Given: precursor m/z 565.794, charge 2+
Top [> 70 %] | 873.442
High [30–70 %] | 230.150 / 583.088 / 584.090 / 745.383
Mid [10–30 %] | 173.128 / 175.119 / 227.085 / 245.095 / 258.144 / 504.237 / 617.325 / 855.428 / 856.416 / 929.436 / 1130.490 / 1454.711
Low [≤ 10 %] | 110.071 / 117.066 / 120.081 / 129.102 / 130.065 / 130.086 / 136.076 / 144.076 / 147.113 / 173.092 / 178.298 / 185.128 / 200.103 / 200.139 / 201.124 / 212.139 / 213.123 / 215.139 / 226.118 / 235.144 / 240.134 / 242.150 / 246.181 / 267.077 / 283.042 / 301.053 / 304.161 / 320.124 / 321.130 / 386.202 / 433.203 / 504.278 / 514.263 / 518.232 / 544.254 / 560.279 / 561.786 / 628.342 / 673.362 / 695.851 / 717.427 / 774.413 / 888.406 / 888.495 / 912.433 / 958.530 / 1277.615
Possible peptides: {"(+57.02)-SLQQLAEER": 0.65}
Observed mass: 1129.573 Da
Ions assigned:
m/z 117.066: a1
m/z 175.119: y1
m/z 185.128: int. LA
m/z 230.150: a2
m/z 240.134: b2-H2O
m/z 242.150: int. LQ
m/z 258.144: b2
m/z 304.161: y2
m/z 386.202: b3
m/z 433.203: y3
m/z 504.237: y4
m/z 514.263: b4
m/z 617.325: y5
m/z 745.383: y6
m/z 855.428: y7-H2O
m/z 856.416: y7-NH3
m/z 873.442: y7

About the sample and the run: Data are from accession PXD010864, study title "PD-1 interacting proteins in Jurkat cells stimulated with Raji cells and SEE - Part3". Organism: Homo sapiens. Sample details: strain: Jurkat T cells with Raji B cells; material: cell lysate; extract: Strep-Tactin affinity purification of PD-1 complexes. Digested with trypsin. Instrument | Orbitrap Fusion Lumos. Multiply charged fragments may be listed at their singly charged m/z, since the data were charge-deconvoluted.